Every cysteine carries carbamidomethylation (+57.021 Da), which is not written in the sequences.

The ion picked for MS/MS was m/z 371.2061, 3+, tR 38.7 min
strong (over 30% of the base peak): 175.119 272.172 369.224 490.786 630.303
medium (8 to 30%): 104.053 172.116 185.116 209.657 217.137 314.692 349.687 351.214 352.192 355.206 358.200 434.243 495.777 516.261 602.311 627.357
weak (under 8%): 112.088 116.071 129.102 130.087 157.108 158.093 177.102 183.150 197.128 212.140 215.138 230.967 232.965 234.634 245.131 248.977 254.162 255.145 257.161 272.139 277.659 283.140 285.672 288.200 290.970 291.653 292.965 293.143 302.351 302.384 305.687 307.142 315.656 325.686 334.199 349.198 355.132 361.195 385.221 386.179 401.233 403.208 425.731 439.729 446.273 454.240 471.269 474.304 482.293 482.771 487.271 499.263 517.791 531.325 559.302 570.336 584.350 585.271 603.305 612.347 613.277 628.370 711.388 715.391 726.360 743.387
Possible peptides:
1. MIRDNLPPR (0.99)
Monoisotopic mass: 1110.5968 Da; Precursor mass error: -0.3 ppm; Intensity explained: 67%; Bond coverage: 8 of 8; From protein: Serine/threonine-protein kinase PAK 4 (PAK4, O96013); Location: 526-534; Protein's organism: Homo sapiens
Peaks accounted for: M immonium (104.053) | R-17 immonium (112.088) | y1-18 (157.108) | y1-17 (158.093) | y1 (175.119) | y3^2+ (185.116) | a2 (217.137) | b2 (245.131) | y2-18 (254.162) | y2-17 (255.145) | y2 (272.172) | b5-17^2+ (307.142) | b5^2+ (315.656) | y3-18 (351.214) | y3 (369.224) | internal IRD (385.221) | internal RDN (386.179) | b3 (401.233) | y7-17^2+ (425.731) | y7^2+ (434.243) | y8^2+ (490.786) | internal IRDN (499.263) | b4 (516.261) | a5 (602.311) | b5-17 (613.277) | b5 (630.303) | a6 (715.391) | b6-17 (726.360) | b6 (743.387)

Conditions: The sample was obtained from Homo sapiens. Recorded for this sample: material: cultured breast cancer cells. The protein sample was treated with trypsin for digestion. The fragmentation method was HCD.